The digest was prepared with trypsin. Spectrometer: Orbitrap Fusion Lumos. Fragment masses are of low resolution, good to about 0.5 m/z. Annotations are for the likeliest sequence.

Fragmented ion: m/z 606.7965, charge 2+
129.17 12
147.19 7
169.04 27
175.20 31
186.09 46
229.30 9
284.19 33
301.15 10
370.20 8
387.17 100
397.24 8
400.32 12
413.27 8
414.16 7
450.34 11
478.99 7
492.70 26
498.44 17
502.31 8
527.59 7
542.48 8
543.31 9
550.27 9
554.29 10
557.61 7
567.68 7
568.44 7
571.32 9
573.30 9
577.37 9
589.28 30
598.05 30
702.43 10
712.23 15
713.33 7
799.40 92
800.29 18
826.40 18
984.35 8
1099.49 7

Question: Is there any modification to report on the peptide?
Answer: Yes. On the peptide: carbamidomethylation on K3.

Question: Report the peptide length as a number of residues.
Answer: The peptide is 10 residues long.

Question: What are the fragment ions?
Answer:
* 175.20 = y1 +R
* 387.17 = y3 +PD
* 502.31 = y4 +D
* 573.30 = y5 +A
* 702.43 = y6 +E
* 799.40 = y7 +P
* 400.32 = y7^2
* 492.70 = y8^2 +K[Carbamidomethyl]
* 1099.49 = y9 +D
* 550.27 = y9^2
* 229.30 = b2 +ID
* 826.40 = b7
* 370.20 = y3-NH3
* 397.24 = b3-NH3
* 598.05 = parent-H2O^2
* 800.29 = y7+i

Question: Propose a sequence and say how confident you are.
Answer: IDK[Carbamidomethyl]PEADPDR, 90%

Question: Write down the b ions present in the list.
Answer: b2 and b7.

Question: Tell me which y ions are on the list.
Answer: y1, y3, y4, y5, y6, y7, y8 and y9.

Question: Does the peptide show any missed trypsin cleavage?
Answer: No.